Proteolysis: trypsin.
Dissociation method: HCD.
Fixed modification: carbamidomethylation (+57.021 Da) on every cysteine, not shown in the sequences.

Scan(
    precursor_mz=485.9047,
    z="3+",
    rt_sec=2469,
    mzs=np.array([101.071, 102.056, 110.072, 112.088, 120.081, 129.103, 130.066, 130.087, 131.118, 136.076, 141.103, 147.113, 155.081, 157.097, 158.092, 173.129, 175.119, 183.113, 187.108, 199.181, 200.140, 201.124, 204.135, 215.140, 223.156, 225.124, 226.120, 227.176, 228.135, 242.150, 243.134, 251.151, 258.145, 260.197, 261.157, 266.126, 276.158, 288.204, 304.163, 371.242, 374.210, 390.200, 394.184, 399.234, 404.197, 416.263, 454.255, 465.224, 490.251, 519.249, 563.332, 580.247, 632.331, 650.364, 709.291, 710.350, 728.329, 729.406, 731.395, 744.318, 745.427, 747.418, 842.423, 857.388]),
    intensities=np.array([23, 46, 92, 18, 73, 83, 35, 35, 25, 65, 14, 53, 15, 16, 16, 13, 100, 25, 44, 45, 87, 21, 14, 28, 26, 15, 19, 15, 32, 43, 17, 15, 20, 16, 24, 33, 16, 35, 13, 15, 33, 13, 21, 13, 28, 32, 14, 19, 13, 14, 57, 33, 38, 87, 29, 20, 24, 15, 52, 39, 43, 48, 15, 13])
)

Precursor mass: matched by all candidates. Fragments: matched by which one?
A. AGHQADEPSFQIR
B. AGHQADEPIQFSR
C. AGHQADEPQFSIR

Answer: A
Count of matched b and y ions: 12 for A, 9 for B and 10 for C.

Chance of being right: 99%
Peak assignments:
mz,ion
175.119,y1
110.072,imm H
650.364,y5
120.081,imm F
563.332,y4
747.418,y6
102.056,imm E
288.204,y2
374.210,y6 2+
580.247,b6
266.126,b3
416.263,y3
709.291,b7
101.071,a2
394.184,b4
465.224,b5
112.088,imm R-NH3
158.092,y1-NH3
729.406,y6-H2O
399.234,y3-NH3